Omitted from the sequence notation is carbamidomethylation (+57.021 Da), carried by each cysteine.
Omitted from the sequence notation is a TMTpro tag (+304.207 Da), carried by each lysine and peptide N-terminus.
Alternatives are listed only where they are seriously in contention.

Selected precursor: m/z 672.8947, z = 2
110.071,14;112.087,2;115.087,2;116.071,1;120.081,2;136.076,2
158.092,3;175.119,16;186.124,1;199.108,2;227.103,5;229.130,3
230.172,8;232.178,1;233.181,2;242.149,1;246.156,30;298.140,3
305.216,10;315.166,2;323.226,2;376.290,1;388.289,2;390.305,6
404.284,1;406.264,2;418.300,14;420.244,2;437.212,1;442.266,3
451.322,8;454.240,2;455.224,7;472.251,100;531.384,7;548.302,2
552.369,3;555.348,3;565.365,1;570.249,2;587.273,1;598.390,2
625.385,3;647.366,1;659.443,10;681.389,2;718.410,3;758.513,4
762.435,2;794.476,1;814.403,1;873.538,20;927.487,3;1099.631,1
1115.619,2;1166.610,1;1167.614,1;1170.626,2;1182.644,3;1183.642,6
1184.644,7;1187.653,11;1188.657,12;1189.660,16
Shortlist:
* LLQVDPEAR, secure
Monoisotopic mass: 1343.7734 Da
Intensity explained: 64%
Bonds covered: 7 of 8
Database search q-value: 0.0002
From protein: Phosphorylase b kinase gamma catalytic chain, liver/testis isoform (PHKG2, P15735)
Organism: Homo sapiens
Observed mass: 1343.775 Da
Order not fixed by the main ion series: P6-E7
Peak labels: 112.087 = imm(R-NH3); 158.092 = y1-NH3; 175.119 = y1; 199.108 = int(PE-CO); 227.103 = int(PE); 229.130 = y2-NH3; 242.149 = int(LQ); 246.156 = y2; 298.140 = int(PEA); 305.216 = cleaved tag; 390.305 = a1; 418.300 = b1; 454.240 = y4-H2O; 455.224 = y4-NH3; 472.251 = y4; 531.384 = b2; 570.249 = y5-NH3; 587.273 = y5; 659.443 = b3; 758.513 = b4; 814.403 = y7; 873.538 = b5; 927.487 = y8; 1099.631 = b7

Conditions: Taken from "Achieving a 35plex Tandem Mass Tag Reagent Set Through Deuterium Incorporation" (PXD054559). Sample from Homo sapiens. Experimental condition: material: cells. The sample was digested using trypsin. Which fragmentation method? HCD.